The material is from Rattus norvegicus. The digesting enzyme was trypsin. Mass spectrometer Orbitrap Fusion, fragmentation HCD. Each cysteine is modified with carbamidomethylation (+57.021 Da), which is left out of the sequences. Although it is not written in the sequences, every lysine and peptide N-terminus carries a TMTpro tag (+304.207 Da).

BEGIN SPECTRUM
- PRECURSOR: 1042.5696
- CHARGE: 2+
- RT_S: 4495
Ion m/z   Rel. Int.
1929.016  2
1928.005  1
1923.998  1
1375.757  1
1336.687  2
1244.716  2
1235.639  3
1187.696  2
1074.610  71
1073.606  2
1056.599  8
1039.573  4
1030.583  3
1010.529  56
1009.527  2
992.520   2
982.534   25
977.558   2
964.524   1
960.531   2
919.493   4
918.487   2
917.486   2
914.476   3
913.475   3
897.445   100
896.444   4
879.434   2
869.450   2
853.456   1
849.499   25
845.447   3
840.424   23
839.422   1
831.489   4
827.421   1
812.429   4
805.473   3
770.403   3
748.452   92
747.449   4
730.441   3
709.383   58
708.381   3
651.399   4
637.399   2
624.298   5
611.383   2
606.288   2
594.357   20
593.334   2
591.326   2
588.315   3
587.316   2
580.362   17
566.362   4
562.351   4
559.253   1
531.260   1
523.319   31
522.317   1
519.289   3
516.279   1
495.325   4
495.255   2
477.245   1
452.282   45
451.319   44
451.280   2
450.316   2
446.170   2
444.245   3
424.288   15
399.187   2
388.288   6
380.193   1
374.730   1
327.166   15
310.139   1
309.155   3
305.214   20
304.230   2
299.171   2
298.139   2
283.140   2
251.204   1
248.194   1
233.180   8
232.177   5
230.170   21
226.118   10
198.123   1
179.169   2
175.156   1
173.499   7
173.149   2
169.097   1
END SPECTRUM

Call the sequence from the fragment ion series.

The precursor ion at m/z 1042.5696 carries charge 2+, so its neutral mass is 2083.125 Da.

y series read C-terminus first; origin at water plus a proton (19.018):
y1 451.319: +432.301 = K(+304.21)
y2 580.362: +129.043 = E
y3 651.399: +71.037 = A
y4 748.452: +97.053 = P
y5 849.499: +101.047 = T
y6 977.558: +128.059 = Q
y7 1074.610: +97.052 = P
y8 1187.696: +113.086 = L/I
y9 1244.716: +57.020 = G
y10 1375.757: +131.041 = M
From the final y ion to the whole peptide (MH+): 708.37 = a stretch of undetermined residues

b ions read from the N-terminal end; the starting point is a proton (1.007):
b1 452.282: +451.275 = F with the terminal +304.21
b2 523.319: +71.037 = A
b3 594.357: +71.038 = A
b4 709.383: +115.026 = D
b5 840.424: +131.041 = M
b6 897.445: +57.021 = G
b7 1010.529: +113.084 = L/I
b9 1235.639: +225.110 = maybe P + Q; order not shown
b10 1336.687: +101.048 = T

FAADMGIPQTPAEK, calculated mass 2083.127 Da, is the peptide that was matched. Caveat: nothing in these steps tells L from I.

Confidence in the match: firm
Labelled peaks: 451.319 (y1); 580.362 (y2); 651.399 (y3); 748.452 (y4); 849.499 (y5); 977.558 (y6); 1074.610 (y7); 1187.696 (y8); 1244.716 (y9); 1375.757 (y10); 452.282 (b1); 523.319 (b2); 594.357 (b3); 709.383 (b4); 840.424 (b5); 897.445 (b6); 1010.529 (b7); 1235.639 (b9); 1336.687 (b10); 562.351 (y2-18); 730.441 (y4-18); 831.489 (y5-18); 960.531 (y6-17); 1056.599 (y7-18); 879.434 (b6-18); 992.520 (b7-18); 424.288 (a1); 495.325 (a2); 566.362 (a3); 812.429 (a5); 869.450 (a6); 982.534 (a7); 169.097 (int(PA)); 198.123 (int(PQ-28)); 226.118 (int(PQ)); 298.139 (int(PAE)); 309.155 (int(PQT-18)); 327.166 (int(PQT)); 399.187 (int(TPAE)); 495.255 (int(PQTPA)); 624.298 (int(PQTPAE)); 305.214 (whole tag)